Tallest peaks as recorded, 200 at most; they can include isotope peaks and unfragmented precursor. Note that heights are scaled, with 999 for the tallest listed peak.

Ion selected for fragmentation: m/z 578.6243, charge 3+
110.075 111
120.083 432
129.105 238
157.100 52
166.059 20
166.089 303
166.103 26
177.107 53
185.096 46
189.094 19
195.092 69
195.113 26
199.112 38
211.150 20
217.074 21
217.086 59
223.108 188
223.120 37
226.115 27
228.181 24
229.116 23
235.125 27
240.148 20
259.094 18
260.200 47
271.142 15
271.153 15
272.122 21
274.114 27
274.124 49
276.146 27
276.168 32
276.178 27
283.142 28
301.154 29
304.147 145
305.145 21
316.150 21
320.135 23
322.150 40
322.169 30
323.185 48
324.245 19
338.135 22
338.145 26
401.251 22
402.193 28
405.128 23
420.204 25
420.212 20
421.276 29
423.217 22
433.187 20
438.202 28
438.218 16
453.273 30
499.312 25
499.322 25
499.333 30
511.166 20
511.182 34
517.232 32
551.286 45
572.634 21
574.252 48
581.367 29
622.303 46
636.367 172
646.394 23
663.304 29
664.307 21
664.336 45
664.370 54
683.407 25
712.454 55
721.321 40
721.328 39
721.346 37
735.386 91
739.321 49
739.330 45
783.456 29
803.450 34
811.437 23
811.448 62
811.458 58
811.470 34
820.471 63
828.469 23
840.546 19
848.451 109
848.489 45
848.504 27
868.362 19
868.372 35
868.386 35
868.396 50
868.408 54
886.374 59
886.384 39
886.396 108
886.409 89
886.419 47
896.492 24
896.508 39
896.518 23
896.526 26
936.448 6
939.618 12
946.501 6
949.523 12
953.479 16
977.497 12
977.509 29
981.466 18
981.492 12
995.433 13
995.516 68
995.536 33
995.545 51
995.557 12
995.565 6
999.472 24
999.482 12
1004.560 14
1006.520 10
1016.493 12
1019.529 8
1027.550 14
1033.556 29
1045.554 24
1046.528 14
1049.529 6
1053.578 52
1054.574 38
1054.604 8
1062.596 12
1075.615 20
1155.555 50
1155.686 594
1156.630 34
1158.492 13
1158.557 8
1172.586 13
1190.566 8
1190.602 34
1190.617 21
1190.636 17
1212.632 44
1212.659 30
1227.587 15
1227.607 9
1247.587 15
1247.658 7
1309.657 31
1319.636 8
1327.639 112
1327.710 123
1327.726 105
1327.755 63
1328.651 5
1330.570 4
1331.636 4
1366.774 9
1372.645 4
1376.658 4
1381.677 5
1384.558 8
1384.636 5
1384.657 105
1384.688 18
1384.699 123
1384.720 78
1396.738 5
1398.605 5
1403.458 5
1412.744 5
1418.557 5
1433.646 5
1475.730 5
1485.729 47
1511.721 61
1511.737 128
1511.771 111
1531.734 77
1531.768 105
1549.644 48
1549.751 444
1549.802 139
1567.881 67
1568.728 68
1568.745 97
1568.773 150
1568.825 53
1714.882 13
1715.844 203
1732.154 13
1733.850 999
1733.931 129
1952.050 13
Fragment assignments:
| m/z | ion |
|---|---|
| 166.089 | y1+ |
| 223.108 | y2+ |
| 338.135 | y3+ |
| 739.330 | y7+ |
| 886.396 | y8+ |
| 999.482 | y9+ |
| 1227.587 | y11+ |
| 1549.751 | y14+ |
| 185.096 | b2+ |
| 322.150 | b3+ |
| 622.303 | b6+ |
| 735.386 | b7+ |
| 848.451 | b8+ |
| 995.536 | b9+ |
| 1396.738 | b13+ |
| 1511.737 | b14+ |
| 1568.773 | b15+ |
| 721.321 | y7-H2O+ |
| 868.386 | y8-H2O+ |
| 981.466 | y9-H2O+ |
| 1531.768 | y14-H2O+ |
| 304.147 | b3-H2O+ |
| 977.509 | b9-H2O+ |
| 157.100 | a2+ |
| 820.471 | a8+ |
| 1733.850 | parent+ |
| 301.154 | int GKD |
| 323.185 | int HGK |
| 120.083 | immonium F |
Top candidate: SPHGKDLLFKDSADGF
Confidence in the match: near certain
Alternative assignments: none
Mods: none | Chemical formula: C78H116N20O25 | Calculated mass: 1732.8420 Da | Error: +5.2 ppm | Bond coverage: 10 of 15 | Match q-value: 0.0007 | Order not shown by the fragments: S1-P2, G4-K5, K10-A13

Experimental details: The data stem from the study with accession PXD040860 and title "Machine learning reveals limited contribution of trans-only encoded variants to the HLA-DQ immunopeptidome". Biological source: Homo sapiens. The sample: run type: fraction series; strain: IHW09084; material: HLA-homozygous B lymphoblastoid cells; medium: RPMI with 15% fetal bovine serum and sodium pyruvate; extract: HLA-DQ-bound peptides (SPVL3 antibody affinity eluate); fraction: RP-HPLC fraction 21. Keep in mind that nobody digested this sample with a protease before measuring it. Instrument for these spectra: TripleTOF 5600.